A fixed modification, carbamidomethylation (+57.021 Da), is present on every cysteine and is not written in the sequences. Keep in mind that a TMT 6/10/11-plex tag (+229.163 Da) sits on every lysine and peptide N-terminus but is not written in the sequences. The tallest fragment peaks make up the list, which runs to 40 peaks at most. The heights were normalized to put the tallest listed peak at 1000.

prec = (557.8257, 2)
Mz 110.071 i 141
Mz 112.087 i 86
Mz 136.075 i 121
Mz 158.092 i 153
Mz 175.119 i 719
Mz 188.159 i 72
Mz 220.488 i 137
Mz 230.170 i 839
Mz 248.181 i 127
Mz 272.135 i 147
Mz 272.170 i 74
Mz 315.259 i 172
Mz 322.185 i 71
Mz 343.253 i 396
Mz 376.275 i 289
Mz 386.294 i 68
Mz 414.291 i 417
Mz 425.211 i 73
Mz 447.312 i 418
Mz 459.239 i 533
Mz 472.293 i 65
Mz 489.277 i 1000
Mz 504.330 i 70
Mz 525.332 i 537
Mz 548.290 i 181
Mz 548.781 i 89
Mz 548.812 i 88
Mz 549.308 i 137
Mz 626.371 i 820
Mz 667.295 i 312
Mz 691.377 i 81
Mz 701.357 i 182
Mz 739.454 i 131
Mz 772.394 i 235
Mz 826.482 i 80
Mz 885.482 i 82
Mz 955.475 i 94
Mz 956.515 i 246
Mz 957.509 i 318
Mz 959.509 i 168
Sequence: LAPDISNR
ID confidence: firm, 99%
Formula: C45[13C]4H84N13[15N]O15; Calculated mass: 1113.6345 Da; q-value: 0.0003; Observed mass: 1113.637 Da
Peak annotations: 175.119 y1+, 489.277 y4+, 701.357 y6+, 772.394 y7+, 343.253 b1+, 414.291 b2+, 626.371 b4+, 739.454 b5+, 826.482 b6+, 158.092 y1-NH3+, 272.135 y2-NH3+, 315.259 a1+, 386.294 a2+, 549.308 precursor-NH3++, 112.087 imm R-NH3, 230.170 tag ion

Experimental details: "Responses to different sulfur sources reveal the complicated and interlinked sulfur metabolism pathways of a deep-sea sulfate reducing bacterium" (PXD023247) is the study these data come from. Sampled organism(s): Oceanidesulfovibrio marinus. Sample conditions: run type: fraction series; strain: CS1; material: cells. Proteolysis was carried out with trypsin. The peptide ions were fragmented by HCD; the mass spectrometer was Q Exactive Plus.